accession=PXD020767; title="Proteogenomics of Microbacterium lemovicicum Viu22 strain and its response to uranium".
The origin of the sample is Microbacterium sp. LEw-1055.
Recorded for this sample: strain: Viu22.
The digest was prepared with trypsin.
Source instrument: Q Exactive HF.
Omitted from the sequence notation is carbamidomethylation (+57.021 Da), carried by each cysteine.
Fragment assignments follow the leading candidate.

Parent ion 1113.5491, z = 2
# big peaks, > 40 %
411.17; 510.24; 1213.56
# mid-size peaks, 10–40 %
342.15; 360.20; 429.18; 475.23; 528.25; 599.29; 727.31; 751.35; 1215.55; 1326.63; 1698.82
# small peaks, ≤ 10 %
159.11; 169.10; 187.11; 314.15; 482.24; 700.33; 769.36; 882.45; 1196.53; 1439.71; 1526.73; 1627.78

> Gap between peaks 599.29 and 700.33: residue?
The distance between the peaks is 101.04, which fits the residue mass of threonine (T), 101.05.

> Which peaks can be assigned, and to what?
360.20 = y3 +ANR, 475.23 = y4 +D, 727.31 = y6 +HD, 1213.56 = y10, 1326.63 = y11 +I, 1439.71 = y12 +L, 1526.73 = y13 +S, 1627.78 = y14 +T, 1698.82 = y15 +A, 342.15 = b3 +[Gln->pyro-Glu]-QMV, 429.18 = b4 +S, 528.25 = b5 +V, 599.29 = b6 +A, 700.33 = b7 +T, 1196.53 = y10-NH3, 411.17 = b4-H2O, 510.24 = b5-H2O, 769.36 = b8-H2O, 882.45 = b9-H2O, 314.15 = a3, 159.11 = int. VS-CO, 169.10 = int. VS-H2O, 187.11 = int. VS

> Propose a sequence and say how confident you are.
[Gln->pyro-Glu]-QMVSVATSLIPFLEHDDANR, very strong

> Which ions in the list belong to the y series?
y3, y4, y6, y10, y11, y12, y13, y14 and y15.

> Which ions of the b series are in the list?
b3, b4, b5, b6 and b7.